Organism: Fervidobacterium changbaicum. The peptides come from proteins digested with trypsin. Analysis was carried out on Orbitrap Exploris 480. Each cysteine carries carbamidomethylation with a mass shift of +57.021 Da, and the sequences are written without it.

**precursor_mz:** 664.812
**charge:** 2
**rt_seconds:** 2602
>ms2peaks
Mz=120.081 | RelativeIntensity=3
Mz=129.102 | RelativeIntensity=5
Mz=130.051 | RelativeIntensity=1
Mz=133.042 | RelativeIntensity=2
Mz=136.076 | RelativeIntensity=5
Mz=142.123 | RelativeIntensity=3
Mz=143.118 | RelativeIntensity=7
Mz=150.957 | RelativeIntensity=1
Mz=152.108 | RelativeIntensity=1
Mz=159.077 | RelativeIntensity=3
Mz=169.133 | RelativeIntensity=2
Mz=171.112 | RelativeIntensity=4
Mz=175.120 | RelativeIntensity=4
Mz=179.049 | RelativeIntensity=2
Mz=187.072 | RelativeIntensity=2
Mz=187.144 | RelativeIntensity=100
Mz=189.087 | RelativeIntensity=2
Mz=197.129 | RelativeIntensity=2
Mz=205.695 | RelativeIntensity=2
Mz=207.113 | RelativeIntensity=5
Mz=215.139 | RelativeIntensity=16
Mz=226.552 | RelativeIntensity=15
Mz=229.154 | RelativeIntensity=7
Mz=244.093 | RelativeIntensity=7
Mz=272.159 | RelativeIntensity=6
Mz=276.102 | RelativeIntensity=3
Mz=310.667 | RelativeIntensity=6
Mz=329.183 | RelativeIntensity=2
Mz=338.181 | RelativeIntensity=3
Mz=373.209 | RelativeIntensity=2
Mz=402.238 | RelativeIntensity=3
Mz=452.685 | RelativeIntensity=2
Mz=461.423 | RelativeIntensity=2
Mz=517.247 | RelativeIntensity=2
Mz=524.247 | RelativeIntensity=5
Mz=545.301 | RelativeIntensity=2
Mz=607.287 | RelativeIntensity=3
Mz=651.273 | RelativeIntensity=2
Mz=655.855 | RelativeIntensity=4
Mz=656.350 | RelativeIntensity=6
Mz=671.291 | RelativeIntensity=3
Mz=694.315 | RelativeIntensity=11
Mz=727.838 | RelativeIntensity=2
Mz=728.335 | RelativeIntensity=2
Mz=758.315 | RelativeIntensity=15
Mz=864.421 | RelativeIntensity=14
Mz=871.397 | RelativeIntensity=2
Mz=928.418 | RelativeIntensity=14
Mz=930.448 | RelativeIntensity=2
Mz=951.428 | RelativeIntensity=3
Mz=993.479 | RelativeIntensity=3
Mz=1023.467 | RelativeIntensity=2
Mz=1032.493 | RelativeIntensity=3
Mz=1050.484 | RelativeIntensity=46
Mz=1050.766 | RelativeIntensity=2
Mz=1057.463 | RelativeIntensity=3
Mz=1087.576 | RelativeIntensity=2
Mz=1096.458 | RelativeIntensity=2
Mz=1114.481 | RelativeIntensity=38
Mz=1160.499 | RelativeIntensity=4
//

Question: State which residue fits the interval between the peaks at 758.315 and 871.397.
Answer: Difference 113.082, in line with leucine or isoleucine (L/I) (residue mass 113.084).

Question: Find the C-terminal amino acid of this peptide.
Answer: Tyrosine [Y].

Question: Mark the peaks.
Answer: y2 +RY 338.181, y4 +GE 524.247, y6 +SM[Oxidation] 758.315, y7 +L 871.397, y8 +G 928.418, y9 +E 1057.463, y10 +G 1114.481, b2 +TI 215.139, b3 +G 272.159, y5-CH4SO 607.287, y6-CH4SO 694.315, y8-CH4SO 864.421, y10-CH4SO 1050.484, b2-H2O 197.129, a2 187.144, internal-IG-CO 143.118, internal-GE-CO 159.077, internal-IG 171.112, internal-GE 187.072, internal-GEG 244.093, imm. Y 136.076

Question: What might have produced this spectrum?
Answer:
1. TIGEGLSM[Oxidation]GERY [0.99]

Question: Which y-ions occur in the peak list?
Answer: y2, y4, y6, y7, y8, y9 and y10.

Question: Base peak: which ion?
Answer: That's a2 at m/z 187.144, in other words the first 2 residues (TI), charge 1+, minus CO.

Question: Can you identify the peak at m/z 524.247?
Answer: At m/z 524.247 the ion is y4, which denotes the last 4 residues (GERY), charge 1+.